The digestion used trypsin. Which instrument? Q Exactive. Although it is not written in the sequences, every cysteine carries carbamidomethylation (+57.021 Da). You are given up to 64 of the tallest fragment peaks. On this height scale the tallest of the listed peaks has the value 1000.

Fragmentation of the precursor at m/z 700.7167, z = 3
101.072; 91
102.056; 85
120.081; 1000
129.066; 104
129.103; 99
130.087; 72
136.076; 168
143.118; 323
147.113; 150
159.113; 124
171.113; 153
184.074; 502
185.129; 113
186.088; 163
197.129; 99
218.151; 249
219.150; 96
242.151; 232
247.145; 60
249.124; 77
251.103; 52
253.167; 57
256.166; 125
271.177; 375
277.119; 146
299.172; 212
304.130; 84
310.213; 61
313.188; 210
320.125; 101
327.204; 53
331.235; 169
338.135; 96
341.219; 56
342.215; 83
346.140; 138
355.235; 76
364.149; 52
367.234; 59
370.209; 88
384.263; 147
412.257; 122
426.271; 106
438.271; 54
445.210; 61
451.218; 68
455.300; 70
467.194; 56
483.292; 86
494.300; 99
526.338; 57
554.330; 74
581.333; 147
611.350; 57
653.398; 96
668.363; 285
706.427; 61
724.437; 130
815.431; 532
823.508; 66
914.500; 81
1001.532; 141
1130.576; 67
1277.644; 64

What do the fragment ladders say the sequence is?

Precursor: m/z 700.7167; charge: 3+; neutral mass: 2099.128 Da.

From the C-terminus, the y series, with water plus one proton (19.018) as its origin:
y1 147.113: +128.095 = K
y2 218.151: +71.038 = A
y3 331.235: +113.084 = L/I
y4 494.300: +163.065 = Y
y5 581.333: +87.033 = S
y6 668.363: +87.030 = S
y7 815.431: +147.068 = F
y8 914.500: +99.069 = V
y9 1001.532: +87.032 = S
y10 1130.576: +129.044 = E
y11 1277.644: +147.068 = F
Last y ion to MH+: 822.49 = a gap, left open

The b series is read from the N-terminus and starts from a proton (1.007):
b ion 129.066: +128.059 = possibly Q, or A + G
b ion 186.088: +57.022 = G
b ion 299.172: +113.084 = L/I
b ion 412.257: +113.085 = L/I
b ion 483.292: +71.035 = A
b ion 554.330: +71.038 = A
b ion 653.398: +99.068 = V
b ion 724.437: +71.039 = A
b ion 823.508: +99.071 = V

The steps fix [128.059]GLLAAVAVFESVFSSYLAK, where a mass stands for residues that they leave open. L stands for leucine or isoleucine, which have the same mass.

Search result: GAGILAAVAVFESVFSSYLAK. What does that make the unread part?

GA weighs 128.059, for the gap of 128.059.
Total: 2099.130 Da calculated, 2099.128 Da from the precursor.

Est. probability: 0.99
Matched peaks:
101.07,a2
102.06,imm. E
120.08,imm. F
129.07,b2
129.10,y1-H2O
130.09,y1-NH3
136.08,imm. Y
143.12,internal-GI-CO
147.11,y1
171.11,internal-GI
185.13,internal-LA
186.09,b3
218.15,y2
219.15,internal-VF-CO
242.15,internal-AGI
247.15,internal-VF
249.12,internal-FE-CO
251.10,internal-SY
256.17,internal-LAA
271.18,a4
277.12,internal-FE
299.17,b4
313.19,internal-AAVA
320.13,internal-SSY-H2O
331.24,y3
338.14,internal-SSY
341.22,internal-AVAV
346.14,internal-FES-H2O
355.24,internal-AGIL
364.15,internal-FES
384.26,a5
412.26,b5
451.22,internal-SSYL
455.30,a6
483.29,b6
494.30,y4
526.34,a7
554.33,b7
581.33,y5
653.40,b8
668.36,y6
706.43,b9-H2O
724.44,b9
815.43,y7
823.51,b10
914.50,y8
1001.53,y9
1130.58,y10
1277.64,y11